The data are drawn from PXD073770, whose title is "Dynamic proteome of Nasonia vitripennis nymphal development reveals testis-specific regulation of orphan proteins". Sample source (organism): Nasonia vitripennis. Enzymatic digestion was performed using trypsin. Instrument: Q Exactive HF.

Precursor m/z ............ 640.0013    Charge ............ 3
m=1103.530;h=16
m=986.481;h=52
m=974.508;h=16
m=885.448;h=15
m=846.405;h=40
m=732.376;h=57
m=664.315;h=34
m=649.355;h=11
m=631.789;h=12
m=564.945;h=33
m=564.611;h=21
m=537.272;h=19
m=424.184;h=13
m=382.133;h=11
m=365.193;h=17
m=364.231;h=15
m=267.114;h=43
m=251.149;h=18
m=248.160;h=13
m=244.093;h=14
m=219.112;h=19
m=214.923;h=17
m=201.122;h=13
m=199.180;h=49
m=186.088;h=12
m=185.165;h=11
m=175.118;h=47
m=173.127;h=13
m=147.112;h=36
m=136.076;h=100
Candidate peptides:
1) LLHNIHSEEIGSHLYR	very high
Mods: none
Chemical formula: C85H132N26O25
Monoisotopic mass: 1916.9857 Da
Precursor mass error: -1.9 ppm
Intensity explained: 61%
Backbone bonds with an ion: 8 of 15
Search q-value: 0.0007
Source protein: Fatty acid synthase (A0A7M7H896)
Order not fixed by the main ion series: N4-I5, H6-S7, G11-Y15
Ions assigned: immonium Y at 136.076 | y(1) at 175.118 | a(2) at 199.180 | LH internal at 251.149 | b(3) at 364.231 | LHN internal at 365.193 | b(9)^2 at 537.272 | y(14)^3 at 564.611 | y(14)^3 M+1 at 564.945 | y(11)^2 at 664.315 | y(6) at 732.376 | y(14)^2 at 846.405 | y(8) at 974.508 | y(9) at 1103.530